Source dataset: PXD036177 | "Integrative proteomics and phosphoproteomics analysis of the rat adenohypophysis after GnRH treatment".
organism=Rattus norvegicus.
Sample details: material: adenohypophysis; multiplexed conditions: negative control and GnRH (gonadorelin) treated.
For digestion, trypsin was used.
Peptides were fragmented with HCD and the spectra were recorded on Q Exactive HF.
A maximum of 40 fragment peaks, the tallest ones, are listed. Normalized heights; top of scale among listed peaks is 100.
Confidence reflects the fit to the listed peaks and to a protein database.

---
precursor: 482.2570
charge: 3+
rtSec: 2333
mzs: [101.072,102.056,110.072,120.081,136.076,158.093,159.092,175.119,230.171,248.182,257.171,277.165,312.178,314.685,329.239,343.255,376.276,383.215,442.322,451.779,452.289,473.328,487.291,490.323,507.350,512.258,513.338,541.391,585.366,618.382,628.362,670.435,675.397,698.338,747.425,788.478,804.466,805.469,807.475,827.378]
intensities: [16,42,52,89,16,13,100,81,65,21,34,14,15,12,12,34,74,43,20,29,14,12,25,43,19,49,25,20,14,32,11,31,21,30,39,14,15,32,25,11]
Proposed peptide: [TMT6plex]-LFQEWEAHR
Confidence: near certain
Mods: a TMT 6/10/11-plex tag on the N-terminus | Formula: C64[13C]4H98N17[15N]O17 | Cleavages seen: 8 of 8 | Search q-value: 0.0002
Fragment ions:
mz,ion
101.072,Imm-Q
102.056,Imm-E
110.072,Imm-H
120.081,Imm-F
158.093,y1-NH3
159.092,Imm-W
175.119,y1
230.171,intact tag
312.178,y2
343.255,b1
383.215,y3
490.323,b2
512.258,y4
618.382,b3
698.338,y5
747.425,b4
827.378,y6